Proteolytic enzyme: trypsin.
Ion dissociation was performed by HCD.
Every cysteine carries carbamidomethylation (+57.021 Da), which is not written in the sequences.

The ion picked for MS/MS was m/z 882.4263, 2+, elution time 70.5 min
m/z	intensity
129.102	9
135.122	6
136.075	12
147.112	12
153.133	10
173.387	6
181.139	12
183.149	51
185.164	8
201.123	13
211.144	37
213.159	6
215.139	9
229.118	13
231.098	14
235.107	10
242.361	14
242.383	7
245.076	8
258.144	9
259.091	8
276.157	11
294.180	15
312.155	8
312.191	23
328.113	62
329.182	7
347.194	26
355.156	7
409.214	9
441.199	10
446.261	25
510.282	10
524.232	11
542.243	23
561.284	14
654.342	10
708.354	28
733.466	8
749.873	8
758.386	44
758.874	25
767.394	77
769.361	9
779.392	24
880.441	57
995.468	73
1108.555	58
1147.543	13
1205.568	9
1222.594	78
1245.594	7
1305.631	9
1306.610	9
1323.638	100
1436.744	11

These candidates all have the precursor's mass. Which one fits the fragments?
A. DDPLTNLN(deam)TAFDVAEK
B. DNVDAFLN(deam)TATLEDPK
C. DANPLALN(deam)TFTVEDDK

(A)
b and y ions matched: 18 for A, 1 for B and 1 for C.

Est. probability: 0.90
Fragment annotation: y12 1323.638 | y11 1222.594 | y14++ 767.394 | y9 995.468 | b3 328.113 | y10 1108.555 | y8 880.441 | internal PL-CO 183.149 | y14-H2O++ 758.386 | internal PL 211.144 | y6 708.354 | y3 347.194 | y4 446.261 | y14-NH3++ 758.874 | y7 779.392 | b5 542.243 | internal PLT 312.191 | internal PLT-H2O 294.180 | y5 561.284 | internal LN(deam)-CO 201.123 | internal LN(deam) 229.118 | y1 147.112 | y2 276.157 | y13 1436.744 | b5-H2O 524.232 | internal PLTNLN(deam) 654.342 | b4 441.199 | y2-H2O 258.144 | y12-H2O 1305.631 | y11-NH3 1205.568 | internal LT 215.139 | b7 769.361 | y12-NH3 1306.610 | y1-H2O 129.102 | y3-H2O 329.182